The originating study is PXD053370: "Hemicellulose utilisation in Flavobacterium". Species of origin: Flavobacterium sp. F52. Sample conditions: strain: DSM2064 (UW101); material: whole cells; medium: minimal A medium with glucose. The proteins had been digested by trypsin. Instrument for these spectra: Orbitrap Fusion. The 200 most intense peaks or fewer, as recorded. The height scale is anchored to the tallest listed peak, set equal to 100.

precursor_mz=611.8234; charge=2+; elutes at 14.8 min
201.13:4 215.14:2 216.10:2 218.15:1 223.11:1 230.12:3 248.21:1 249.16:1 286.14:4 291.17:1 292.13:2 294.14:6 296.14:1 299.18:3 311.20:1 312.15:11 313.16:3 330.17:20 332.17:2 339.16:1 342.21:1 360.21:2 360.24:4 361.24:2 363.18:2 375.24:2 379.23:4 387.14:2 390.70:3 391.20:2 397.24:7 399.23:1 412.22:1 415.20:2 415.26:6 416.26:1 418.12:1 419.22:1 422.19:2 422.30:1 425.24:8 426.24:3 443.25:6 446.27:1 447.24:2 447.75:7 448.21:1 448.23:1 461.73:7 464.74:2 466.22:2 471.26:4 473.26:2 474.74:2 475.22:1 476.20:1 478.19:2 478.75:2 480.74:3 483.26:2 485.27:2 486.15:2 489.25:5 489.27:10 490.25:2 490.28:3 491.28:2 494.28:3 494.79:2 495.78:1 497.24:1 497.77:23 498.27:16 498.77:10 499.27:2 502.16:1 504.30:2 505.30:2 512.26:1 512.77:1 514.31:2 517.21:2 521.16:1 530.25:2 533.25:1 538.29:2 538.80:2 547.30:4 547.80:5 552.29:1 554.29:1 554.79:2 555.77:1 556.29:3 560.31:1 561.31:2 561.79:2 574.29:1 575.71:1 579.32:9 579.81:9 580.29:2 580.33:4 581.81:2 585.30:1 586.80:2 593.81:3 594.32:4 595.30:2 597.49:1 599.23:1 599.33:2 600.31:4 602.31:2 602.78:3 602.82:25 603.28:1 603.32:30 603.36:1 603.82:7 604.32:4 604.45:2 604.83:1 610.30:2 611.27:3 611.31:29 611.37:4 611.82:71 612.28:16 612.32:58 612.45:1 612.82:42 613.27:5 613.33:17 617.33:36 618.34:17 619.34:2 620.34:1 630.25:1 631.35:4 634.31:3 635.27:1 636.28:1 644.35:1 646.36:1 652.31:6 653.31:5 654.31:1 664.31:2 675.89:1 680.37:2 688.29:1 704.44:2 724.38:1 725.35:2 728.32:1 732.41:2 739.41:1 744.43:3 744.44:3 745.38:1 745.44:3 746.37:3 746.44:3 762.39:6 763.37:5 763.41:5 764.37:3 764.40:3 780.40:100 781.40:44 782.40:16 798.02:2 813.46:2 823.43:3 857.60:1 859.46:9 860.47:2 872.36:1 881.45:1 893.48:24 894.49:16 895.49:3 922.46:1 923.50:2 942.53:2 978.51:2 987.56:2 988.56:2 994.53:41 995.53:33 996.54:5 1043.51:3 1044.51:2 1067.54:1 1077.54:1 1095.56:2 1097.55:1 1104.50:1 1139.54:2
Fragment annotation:
y3+ +GRK: 360.24
y4+ +E: 489.27
y5+ +Q: 617.33
y6+ +Y: 780.40
y6++: 390.70
y7+ +I: 893.48
y7++: 447.24
y8+ +T: 994.53
y8++: 497.77
y9++ +V: 547.30
b3+ +EVT: 330.17
b4+ +I: 443.25
y4-H2O+: 471.26
y5-H2O+: 599.33
y5-NH3+: 600.31
y6-H2O+: 762.39
y6-NH3+: 763.37
y9-H2O++: 538.29
b3-H2O+: 312.15
b4-H2O+: 425.24
a2+: 201.13
p-H2O++: 602.82
p-NH3++: 603.32
p++: 611.82
internal YQ: 292.13
b3-H2O+ iso1: 313.16
y3+ iso1: 361.24
y6++ iso1: 391.20
b4-H2O+ iso1: 426.24
y4+ iso1: 490.28
y4+ iso2: 491.28
y8++ iso1: 498.27
y8++ iso2: 498.77
y8++ iso3: 499.27
y9-H2O++ iso1: 538.80
p-NH3++ iso1: 603.82
p-NH3++ iso2: 604.32
p++ iso1: 612.32
p++ iso2: 612.82
p++ iso3: 613.33
y5+ iso1: 618.34
y5+ iso2: 619.34
y5+ iso3: 620.34
y6-NH3+ iso1: 764.37
y6+ iso1: 781.40
y6+ iso2: 782.40
y7+ iso1: 894.49
y7+ iso2: 895.49
y8+ iso1: 995.53
y8+ iso2: 996.54
Top candidate: EVTIYQEGRK, probability 99%
Modifications: none; Elemental formula: C53H87N15O18; Share of listed intensity explained: 66%; Observed mass: 1221.632 Da
Probably mixed in: SM[Oxidation]KDIQGALSR (2+, m/z 611.31): y4+ 446.27, b4+ 478.19, y6+ 631.35, y7+ 744.43, y8+ 859.46, y9+ 987.56